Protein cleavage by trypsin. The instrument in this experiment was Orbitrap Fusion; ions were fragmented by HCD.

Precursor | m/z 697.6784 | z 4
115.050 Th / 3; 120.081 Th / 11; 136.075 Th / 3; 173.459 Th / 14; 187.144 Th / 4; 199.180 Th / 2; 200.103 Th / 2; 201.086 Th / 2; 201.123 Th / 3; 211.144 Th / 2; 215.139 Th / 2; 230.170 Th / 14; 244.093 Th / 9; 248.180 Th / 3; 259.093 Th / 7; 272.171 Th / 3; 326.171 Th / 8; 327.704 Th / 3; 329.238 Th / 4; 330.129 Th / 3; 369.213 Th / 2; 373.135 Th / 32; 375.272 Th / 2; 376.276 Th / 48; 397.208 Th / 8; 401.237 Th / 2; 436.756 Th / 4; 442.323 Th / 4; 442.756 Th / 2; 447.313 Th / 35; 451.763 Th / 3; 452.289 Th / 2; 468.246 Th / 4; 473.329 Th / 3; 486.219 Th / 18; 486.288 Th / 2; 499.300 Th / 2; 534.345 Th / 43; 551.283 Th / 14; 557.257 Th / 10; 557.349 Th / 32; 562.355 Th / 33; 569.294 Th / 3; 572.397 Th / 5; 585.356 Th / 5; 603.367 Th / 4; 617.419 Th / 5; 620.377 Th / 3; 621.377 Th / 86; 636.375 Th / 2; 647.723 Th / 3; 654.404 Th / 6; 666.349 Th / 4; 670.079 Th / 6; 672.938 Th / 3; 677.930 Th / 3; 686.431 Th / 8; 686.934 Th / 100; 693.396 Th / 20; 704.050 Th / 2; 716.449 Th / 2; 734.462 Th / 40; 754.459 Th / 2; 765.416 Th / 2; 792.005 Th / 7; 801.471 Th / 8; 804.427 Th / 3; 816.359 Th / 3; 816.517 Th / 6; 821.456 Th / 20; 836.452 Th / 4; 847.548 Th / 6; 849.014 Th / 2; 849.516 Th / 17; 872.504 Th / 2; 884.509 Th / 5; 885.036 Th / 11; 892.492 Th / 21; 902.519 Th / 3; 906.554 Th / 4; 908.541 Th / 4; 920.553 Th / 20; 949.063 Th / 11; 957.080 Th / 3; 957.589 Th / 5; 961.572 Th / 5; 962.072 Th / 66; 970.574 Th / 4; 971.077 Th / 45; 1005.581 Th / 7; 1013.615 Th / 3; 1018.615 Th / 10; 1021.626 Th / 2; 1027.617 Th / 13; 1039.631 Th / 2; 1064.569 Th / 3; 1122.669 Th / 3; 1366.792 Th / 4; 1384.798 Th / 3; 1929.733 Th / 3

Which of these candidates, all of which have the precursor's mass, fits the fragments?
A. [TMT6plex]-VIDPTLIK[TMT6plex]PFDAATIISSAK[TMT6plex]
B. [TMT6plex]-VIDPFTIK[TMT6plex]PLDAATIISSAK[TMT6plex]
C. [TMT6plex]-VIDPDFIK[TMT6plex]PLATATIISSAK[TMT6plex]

The answer is B. Matched b and y fragment ions: 16 for A, 19 for B and 14 for C.

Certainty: 99%
Assignments: y1 +K[TMT6plex] 376.276, y2 +A 447.313, y3 +S 534.345, y4 +S 621.377, y5 +I 734.462, y6 +I 847.548, b1 +[TMT6plex]-V 329.238, b2 +I 442.323, b3 +D 557.349, b4 +P 654.404, b5 +F 801.471, b6 +T 902.519, b8++ +IK[TMT6plex] 686.934, b10++ +PL 792.005, b11++ +D 849.516, b12++ +A 885.036, b13++ +A 920.553, b14++ +T 971.077, b15++ +I 1027.617, y4-H2O 603.367, y5-H2O 716.449, b6-H2O 884.509, b8-H2O++ 677.930, b14-H2O++ 962.072, b15-H2O++ 1018.615, TI-CO internal 187.144, IS internal 201.123, PL internal 211.144, TI internal 215.139, IDP internal 326.171, PLDA internal 397.208, IISS internal 401.237, PLDAA internal 468.246, PLDAAT internal 569.294, TIK[TMT6plex] internal 572.397, PFTIK[TMT6plex] internal 816.517, imm. F 120.081, intact tag 230.170